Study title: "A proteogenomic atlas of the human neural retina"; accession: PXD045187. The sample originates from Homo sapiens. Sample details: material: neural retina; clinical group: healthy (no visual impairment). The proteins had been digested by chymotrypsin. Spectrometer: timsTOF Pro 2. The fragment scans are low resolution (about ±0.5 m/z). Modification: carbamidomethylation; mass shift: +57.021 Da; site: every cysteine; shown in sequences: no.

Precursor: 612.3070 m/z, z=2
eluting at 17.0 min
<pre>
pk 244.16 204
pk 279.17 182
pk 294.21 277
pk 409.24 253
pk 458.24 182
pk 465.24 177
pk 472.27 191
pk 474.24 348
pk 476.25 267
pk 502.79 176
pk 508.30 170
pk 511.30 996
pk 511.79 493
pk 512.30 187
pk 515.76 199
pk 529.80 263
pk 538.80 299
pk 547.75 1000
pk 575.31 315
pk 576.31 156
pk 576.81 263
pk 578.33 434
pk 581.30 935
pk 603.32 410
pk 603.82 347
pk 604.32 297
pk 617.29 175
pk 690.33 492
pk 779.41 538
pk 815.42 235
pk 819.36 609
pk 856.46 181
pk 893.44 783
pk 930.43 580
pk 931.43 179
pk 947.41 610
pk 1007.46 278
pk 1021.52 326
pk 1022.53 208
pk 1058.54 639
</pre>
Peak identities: 294.21 (y2) | 409.24 (y3) | 508.30 (y4) | 511.30 (y9 2+) | 529.80 (b10 2+) | 576.81 (y10 2+) | 603.32 (p-H2O 2+) | 617.29 (b6) | 779.41 (y7) | 815.42 (b8) | 893.44 (y8) | 930.43 (b9) | 931.43 (b9 isotope) | 1021.52 (y9) | 1022.53 (y9 isotope) | 1058.54 (b10)
Possible identities: {"AMKNGDVVDKF": "99%"}
Molecular formula: C53H86N14O17S
Calculated monoisotopic mass: 1222.6016 Da
Error: -1.8 ppm
Explained intensity: 42%
From protein: Thioredoxin, mitochondrial (TXN2, Q99757)
Taxon: Homo sapiens
Neutral mass: 1222.599 Da
Residues the ladder does not order: G5-D6